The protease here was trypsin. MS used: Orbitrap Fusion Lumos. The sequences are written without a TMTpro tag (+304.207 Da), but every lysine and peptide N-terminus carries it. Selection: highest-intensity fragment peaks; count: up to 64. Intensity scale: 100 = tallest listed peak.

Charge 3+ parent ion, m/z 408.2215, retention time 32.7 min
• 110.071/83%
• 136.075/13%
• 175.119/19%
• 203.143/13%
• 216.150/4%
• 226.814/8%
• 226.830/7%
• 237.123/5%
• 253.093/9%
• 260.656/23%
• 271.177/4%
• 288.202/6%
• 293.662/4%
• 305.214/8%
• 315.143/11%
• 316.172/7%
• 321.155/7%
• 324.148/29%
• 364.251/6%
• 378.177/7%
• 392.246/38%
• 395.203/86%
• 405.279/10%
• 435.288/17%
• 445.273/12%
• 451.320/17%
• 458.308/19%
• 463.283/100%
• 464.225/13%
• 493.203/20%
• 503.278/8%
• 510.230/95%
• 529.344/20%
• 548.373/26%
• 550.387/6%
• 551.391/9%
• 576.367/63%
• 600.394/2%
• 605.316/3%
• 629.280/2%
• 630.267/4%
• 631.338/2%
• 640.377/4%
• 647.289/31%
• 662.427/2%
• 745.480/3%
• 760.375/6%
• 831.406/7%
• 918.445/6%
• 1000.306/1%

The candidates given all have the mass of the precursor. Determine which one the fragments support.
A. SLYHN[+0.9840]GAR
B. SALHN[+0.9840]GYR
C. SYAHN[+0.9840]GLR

The answer is B. In terms of matched b and y ions, the counts are 3 for A, 10 for B and 4 for C.

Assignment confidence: 99%
Peak annotations:
175.119	y1
395.203	y3
510.230	y4
647.289	y5
324.148	y5(2+)
760.375	y6
831.406	y7
392.246	b1
463.283	b2
576.367	b3
321.155	y2-NH3
378.177	y3-NH3
493.203	y4-NH3
630.267	y5-NH3
445.273	b2-H2O
364.251	a1
435.288	a2
548.373	a3
253.093	internal HN[+0.9840]
110.071	H immonium
136.075	Y immonium
305.214	tag ion